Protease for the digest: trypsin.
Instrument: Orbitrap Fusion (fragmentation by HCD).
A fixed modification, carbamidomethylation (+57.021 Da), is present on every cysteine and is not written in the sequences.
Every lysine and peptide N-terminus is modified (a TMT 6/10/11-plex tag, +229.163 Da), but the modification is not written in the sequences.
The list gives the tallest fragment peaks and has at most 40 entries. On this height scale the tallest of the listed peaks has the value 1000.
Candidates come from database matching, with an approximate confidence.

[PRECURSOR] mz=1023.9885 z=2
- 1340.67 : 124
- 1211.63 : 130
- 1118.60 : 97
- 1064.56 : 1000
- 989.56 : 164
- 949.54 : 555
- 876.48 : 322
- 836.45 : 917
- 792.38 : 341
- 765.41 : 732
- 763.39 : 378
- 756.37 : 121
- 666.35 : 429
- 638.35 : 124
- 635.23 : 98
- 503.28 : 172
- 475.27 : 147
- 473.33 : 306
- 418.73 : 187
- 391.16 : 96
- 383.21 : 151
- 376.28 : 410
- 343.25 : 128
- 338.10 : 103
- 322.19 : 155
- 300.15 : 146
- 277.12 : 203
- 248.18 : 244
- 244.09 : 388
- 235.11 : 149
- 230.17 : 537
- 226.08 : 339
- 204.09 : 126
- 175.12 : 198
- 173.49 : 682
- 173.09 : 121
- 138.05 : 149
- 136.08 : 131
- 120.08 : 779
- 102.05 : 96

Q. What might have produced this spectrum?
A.
1. LCYVALDFENEMATAA - 99%

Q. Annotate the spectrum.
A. 343.25 is b(1), 503.28 is b(2), 666.35 is b(3), 765.41 is b(4), 836.45 is b(5), 949.54 is b(6), 1064.56 is b(7), 1211.63 is b(8), 1340.67 is b(9), 638.35 is a(3), 173.09 is int. AT, 226.08 is int. EN-H2O, 244.09 is int. EN, 277.12 is int. FE, 300.15 is int. ALD, 391.16 is int. FEN, 102.05 is immonium E, 120.08 is immonium F, 136.08 is immonium Y, 230.17 is tag ion

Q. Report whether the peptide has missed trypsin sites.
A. No missed sites.

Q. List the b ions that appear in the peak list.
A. b1, b2, b3, b4, b5, b6, b7, b8 and b9.